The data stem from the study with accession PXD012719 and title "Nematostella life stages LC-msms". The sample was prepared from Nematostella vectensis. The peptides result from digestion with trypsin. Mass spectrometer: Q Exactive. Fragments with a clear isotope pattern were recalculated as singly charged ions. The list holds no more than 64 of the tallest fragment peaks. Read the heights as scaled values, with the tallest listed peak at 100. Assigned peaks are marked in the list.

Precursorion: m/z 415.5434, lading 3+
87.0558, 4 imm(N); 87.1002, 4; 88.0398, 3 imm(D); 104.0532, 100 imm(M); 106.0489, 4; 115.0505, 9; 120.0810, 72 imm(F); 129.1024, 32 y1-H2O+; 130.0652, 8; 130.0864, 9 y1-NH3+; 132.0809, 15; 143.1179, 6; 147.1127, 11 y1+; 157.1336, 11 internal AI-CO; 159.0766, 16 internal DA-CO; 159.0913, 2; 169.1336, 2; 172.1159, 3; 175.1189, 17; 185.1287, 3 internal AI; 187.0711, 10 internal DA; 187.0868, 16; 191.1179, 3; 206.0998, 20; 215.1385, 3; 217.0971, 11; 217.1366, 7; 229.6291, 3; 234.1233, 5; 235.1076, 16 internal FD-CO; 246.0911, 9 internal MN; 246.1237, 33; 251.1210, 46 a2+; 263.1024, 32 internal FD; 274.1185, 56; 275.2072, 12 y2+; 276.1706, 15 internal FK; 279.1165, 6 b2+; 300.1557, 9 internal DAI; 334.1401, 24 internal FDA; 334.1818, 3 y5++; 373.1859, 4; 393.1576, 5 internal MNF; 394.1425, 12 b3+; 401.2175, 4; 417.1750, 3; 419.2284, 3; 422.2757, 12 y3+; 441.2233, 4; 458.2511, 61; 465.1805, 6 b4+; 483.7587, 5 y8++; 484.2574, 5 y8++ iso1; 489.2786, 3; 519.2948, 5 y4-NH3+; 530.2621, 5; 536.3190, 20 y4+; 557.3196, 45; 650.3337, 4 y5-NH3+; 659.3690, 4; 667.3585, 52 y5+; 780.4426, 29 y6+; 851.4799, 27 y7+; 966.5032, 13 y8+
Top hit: MFDAIMNFKK [almost certain]
Precursor error: -0.8 ppm; Share of listed intensity explained: 64%; Observed mass: 1243.608 Da; Order not shown by the fragments: M1-F2